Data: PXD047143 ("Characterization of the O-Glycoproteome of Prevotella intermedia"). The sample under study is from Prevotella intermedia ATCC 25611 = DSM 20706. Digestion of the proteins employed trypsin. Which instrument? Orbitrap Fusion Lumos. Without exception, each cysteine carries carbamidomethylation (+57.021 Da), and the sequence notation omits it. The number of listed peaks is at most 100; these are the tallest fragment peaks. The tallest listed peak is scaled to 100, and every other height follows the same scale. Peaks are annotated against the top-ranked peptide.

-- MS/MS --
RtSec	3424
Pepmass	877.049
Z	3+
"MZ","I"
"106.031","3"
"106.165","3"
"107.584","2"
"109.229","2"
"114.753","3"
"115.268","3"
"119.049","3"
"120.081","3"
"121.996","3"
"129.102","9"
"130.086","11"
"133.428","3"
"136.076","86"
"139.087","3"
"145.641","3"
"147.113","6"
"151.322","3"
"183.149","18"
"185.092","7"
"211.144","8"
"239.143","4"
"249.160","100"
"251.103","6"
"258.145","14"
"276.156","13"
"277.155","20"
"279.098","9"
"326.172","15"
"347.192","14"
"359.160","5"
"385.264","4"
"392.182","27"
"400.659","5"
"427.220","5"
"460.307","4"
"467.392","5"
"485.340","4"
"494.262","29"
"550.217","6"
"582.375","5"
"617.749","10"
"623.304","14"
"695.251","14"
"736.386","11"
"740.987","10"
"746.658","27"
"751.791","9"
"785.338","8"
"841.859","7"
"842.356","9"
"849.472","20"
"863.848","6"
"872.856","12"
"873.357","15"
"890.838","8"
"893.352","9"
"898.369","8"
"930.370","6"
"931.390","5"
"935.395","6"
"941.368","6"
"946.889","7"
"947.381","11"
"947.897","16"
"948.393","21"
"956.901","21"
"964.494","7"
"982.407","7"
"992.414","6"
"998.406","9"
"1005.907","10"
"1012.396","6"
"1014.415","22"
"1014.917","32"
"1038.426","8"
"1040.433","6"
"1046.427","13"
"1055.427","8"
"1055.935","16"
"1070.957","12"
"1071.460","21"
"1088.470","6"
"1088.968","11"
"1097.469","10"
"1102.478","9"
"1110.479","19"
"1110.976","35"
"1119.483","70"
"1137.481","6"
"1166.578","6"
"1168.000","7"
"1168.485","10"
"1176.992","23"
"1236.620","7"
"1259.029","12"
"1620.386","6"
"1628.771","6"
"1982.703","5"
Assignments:
y1: 147.113
y2: 276.156
y3: 347.192
y4: 494.262
y5: 623.304
y6: 736.386
y7: 849.472
y8: 964.494
y11: 1236.620
y16^2+: 956.901
y17^2+: 1014.415
y18^2+: 1070.957
y19^2+: 1119.483
y19^3+: 746.658
y20^2+: 1176.992
b2: 277.155
b3: 392.182
y1-18: 129.102
y1-17: 130.086
y2-18: 258.145
y16-18^2+: 947.897
y16-17^2+: 948.393
y17-17^2+: 1005.907
y19-18^2+: 1110.479
y19-17^2+: 1110.976
y20-18^2+: 1168.000
y20-17^2+: 1168.485
a2: 249.160
int(PL-28): 183.149
int(PL): 211.144
int(YD-28): 251.103
int(YD): 279.098
int(DPL): 326.172
int(PLDT): 427.220
Imm-F: 120.081
Imm-Y: 136.076
y17^2+ isotope: 1014.917
y18^2+ isotope: 1071.460
Possible peptides:
- LYDPLDTENYMASNDLLEFAEK + a calcium ion in place of two protons (+37.947 Da) (site open) | fairly high